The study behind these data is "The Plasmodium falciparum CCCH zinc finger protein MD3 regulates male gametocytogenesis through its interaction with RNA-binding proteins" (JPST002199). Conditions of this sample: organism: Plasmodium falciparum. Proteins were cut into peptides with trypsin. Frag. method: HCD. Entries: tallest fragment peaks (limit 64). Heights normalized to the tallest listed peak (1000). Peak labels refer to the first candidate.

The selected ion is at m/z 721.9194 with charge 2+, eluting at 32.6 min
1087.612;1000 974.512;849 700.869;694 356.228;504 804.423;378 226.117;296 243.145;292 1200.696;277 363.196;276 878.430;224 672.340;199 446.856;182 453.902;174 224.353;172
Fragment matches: 363.196 [y3], 804.423 [y8], 974.512 [y10], 1087.612 [y11], 1200.696 [y12], 243.145 [b2], 356.228 [b3], 226.117 [b2-NH3]
Candidate: NKIIGLGGVLDTSR - fairly high, 90%
Formula: C62H111N19O20
Calculated mass: 1441.8253 Da
Precursor error: -0.7 ppm
Bond coverage: 5 of 13
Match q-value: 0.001
Measured neutral mass: 1441.824 Da
Stretches of unproven order: N1-K2, G5-L6, G7-D11, T12-R14